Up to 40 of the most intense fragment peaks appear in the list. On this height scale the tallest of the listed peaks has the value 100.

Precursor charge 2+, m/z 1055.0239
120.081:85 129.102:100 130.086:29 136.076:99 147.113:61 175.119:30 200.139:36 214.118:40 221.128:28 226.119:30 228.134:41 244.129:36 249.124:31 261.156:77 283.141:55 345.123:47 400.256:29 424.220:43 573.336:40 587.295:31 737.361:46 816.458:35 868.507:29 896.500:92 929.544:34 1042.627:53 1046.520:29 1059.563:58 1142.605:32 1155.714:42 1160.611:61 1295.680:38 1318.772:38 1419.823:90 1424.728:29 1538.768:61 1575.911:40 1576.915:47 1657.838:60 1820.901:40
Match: (pyro)-EYGVRPLVYTYTNFYNK (low)
Measured neutral mass: 2108.033 Da
Peak labels:
- 129.102: y1-H2O
- 136.076: immonium Y
- 896.500: b8
- 120.081: immonium F
- 261.156: y2
- 147.113: y1
- 1538.768: b13
- 1160.611: b10
- 1059.563: b9
- 424.220: y3
- 244.129: y2-NH3
- 1142.605: b10-H2O
- 587.295: b5
- 130.086: y1-NH3
- 868.507: a8
- 1424.728: b12
- 1046.520: p-NH3++

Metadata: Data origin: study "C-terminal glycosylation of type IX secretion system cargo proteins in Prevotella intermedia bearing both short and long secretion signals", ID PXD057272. Sample origin: Prevotella intermedia ATCC 25611 = DSM 20706. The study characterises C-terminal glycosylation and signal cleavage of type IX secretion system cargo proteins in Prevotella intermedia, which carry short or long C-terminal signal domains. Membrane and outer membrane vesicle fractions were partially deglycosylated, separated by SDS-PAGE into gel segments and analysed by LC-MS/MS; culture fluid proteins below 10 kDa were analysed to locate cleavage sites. Sample conditions: strain: ATCC 25611; medium: brain-heart infusion and tryptic soy broth with hemin, vitamin K and cysteine; time: 24 h growth. Digested with trypsin. These spectra were measured on Orbitrap Fusion Lumos.